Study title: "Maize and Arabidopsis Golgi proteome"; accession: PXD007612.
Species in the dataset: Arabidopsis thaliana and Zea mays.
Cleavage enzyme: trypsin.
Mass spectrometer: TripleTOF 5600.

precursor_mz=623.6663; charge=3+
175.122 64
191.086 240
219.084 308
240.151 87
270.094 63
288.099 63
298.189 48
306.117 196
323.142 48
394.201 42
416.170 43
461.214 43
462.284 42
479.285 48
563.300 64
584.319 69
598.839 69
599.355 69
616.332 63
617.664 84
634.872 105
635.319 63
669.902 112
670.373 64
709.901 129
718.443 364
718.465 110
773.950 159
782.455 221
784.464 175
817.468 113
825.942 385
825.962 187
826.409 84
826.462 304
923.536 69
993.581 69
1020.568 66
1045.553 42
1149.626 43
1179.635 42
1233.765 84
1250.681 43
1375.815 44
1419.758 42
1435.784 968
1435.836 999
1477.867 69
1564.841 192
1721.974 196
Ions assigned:
* 175.12 = y1
* 669.90 = y13^2
* 1435.84 = y14
* 782.46 = y15^2
* 825.96 = y16^2
* 1721.97 = y17
* 219.08 = b2
* 306.12 = b3
* 599.36 = y5-NH3
* 462.28 = y8-NH3^2
* 709.90 = y14-NH3^2
* 773.95 = y15-NH3^2
* 817.47 = y16-NH3^2
* 416.17 = b4-H2O
* 191.09 = a2
* 617.66 = p-H2O^3
* 826.46 = y16^2 M+1
Leading candidate: M(+15.99)ASQPAAANARPATVQIR
How sure: 90%
Chemical formula: C77H133N27O25S; Precursor error: +4.5 ppm; Explained intensity: 47%; Backbone bonds with an ion: 6 of 17; Precursor neutral mass: 1867.977 Da